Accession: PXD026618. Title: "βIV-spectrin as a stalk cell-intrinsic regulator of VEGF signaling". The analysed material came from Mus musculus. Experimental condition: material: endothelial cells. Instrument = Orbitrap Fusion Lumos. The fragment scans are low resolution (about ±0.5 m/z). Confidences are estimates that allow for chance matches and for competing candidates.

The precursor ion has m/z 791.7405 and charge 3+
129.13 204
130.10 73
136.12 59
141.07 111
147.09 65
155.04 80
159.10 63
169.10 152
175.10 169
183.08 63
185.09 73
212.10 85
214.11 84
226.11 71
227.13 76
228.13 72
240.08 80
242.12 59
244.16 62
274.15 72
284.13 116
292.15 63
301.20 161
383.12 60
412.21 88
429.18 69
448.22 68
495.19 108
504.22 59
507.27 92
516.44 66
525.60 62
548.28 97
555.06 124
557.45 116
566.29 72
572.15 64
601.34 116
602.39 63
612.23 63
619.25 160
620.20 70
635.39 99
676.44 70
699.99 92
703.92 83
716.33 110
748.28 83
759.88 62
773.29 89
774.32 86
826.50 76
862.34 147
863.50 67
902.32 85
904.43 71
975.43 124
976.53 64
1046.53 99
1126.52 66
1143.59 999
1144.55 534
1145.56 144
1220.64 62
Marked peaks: y1 +R (175.10) | y4 +NAF (507.27) | y5 +Q (635.39) | y6 +L (748.28) | y7 +N (862.34) | y8 +L (975.43) | y9 +A (1046.53) | y10 +P (1143.59) | b2 +AS (159.10) | b5 +NM[+15.9949]K (548.28) | b6 +A (619.25) | b7 +P (716.33) | b8 +G (773.29) | b9 +E (902.32) | b11++ +QT (566.29) | b14++ +VPA (699.99) | y10-NH3 (1126.52) | y17-H2O++ (904.43) | b2-H2O (141.07) | b6-H2O (601.34) | b11-H2O++ (557.45) | b6 isotope (620.20) | y7 isotope (863.50) | y8 isotope (976.53) | y10 isotope (1144.55)
Candidates, best first:
1) ASNM[+15.9949]KAPGEQTVPALNLQNAFR - confident
Mods: oxidation on M4 | Molecular formula: C101H165N31O33S | Monoisotopic mass: 2372.1907 Da | Precursor error: +3.8 ppm | Bonds covered: 15 of 21 | Observed mass: 2372.200 Da | Stretches of unproven order: A1-S2, N3-K5, Q10-T11, N19-F21